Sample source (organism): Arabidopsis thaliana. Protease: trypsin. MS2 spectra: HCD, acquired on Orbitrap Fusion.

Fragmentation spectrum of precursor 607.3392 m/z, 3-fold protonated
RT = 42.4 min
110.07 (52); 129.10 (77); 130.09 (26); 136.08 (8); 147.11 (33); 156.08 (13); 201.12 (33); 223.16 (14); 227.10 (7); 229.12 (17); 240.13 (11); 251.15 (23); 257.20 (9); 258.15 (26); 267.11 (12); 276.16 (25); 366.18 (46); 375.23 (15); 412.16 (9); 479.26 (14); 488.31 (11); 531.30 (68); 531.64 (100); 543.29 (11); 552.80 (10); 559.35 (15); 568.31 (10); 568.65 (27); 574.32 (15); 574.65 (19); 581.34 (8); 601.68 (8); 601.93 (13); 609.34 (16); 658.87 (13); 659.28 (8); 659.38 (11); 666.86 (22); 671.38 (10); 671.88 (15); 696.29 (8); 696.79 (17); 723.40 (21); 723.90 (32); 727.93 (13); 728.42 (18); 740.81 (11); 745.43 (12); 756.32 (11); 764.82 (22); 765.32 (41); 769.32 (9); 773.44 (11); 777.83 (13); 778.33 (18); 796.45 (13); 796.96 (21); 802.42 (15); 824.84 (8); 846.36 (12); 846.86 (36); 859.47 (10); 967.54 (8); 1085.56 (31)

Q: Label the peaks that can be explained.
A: {"imm. H": 110.07, "y1-H2O": 129.10, "y1-NH3": 130.09, "y1": 147.11, "a2": 201.12, "b2": 229.12, "b4++": 240.13, "y2-H2O": 258.15, "y2": 276.16, "b3": 366.18, "y3": 375.23, "b4": 479.26, "y4": 488.31, "y13+++": 531.30, "y13+++ M+1": 531.64, "y9++": 543.29, "y5": 559.35, "y14+++": 574.32, "y14+++ M+1": 574.65, "b11++": 666.86, "y11++": 671.38, "y11++ M+1": 671.88, "b12++": 723.40, "b12++ M+1": 723.90, "y12++": 727.93, "y12++ M+1": 728.42, "y6": 745.43, "y13++": 796.45, "y13++ M+1": 796.96, "y7": 859.47, "y9": 1085.56}

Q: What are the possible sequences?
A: VEHLKKPENWALVEK, 0.99